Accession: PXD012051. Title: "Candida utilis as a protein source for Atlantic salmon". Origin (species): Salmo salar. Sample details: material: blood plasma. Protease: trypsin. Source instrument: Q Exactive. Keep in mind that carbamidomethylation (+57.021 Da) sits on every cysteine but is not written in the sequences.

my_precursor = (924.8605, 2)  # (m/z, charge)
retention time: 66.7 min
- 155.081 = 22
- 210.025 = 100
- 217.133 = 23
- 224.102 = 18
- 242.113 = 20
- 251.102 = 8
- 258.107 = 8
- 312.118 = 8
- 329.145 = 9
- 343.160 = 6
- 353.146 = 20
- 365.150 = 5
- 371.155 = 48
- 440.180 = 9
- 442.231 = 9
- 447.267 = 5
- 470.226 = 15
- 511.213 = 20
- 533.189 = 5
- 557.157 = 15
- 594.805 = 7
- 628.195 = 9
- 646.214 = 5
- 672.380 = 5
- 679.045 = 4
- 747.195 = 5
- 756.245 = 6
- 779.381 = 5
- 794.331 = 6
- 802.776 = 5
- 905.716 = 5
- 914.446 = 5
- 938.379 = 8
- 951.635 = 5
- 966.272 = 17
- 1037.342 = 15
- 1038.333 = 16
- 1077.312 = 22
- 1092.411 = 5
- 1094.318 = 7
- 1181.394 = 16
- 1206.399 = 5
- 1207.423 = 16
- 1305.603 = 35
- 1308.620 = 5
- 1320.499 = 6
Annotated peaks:
- b3-H2O, 312.12
- b4-H2O, 440.18
- b5-H2O, 511.21
- y5-H2O, 628.20
- y5, 646.21
- y7, 966.27
- y8-NH3, 1077.31
- y8, 1094.32
- y9, 1207.42
- y10, 1320.50
Likeliest peptide: EAEQALLQCCDMEDH
Posterior probability: 90%
Alternative assignments: none close
Modifications: only the fixed ones
Intensity explained: 19%
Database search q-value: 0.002
Stretches of unproven order: E1-A5, D11-H15